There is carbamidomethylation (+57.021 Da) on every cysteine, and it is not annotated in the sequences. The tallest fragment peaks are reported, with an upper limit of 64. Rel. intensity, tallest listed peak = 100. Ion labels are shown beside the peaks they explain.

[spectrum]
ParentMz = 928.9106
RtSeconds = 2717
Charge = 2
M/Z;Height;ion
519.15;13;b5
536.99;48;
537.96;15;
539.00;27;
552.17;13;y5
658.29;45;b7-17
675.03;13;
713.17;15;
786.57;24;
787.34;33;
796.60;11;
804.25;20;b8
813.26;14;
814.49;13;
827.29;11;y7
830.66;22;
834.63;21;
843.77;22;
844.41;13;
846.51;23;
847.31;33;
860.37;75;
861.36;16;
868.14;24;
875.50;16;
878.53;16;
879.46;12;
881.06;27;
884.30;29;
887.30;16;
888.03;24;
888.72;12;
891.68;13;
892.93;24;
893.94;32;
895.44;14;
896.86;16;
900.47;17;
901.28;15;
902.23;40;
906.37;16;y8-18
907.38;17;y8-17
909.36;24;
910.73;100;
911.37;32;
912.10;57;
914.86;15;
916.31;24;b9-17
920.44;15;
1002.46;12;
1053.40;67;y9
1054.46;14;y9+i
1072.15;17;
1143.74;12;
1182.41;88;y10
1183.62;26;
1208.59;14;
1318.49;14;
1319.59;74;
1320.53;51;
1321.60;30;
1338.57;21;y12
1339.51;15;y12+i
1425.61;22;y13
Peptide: VANFSGVEEPQM(+15.99)SSACK
Posterior probability: 99%
Modifications: oxidation on M12 | Chemical formula: C76H121N21O29S2 | Calculated monoisotopic mass: 1855.8080 Da | Mass error: -0.8 ppm | Cleavages seen: 6 of 16 | Residues the ladder does not order: V1-F4, G6-V7, E9-P10, Q11-M12, S13-K17

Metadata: Digest: trypsin. Fragmentation | CID. Fragment masses are of low resolution, good to about 0.5 m/z.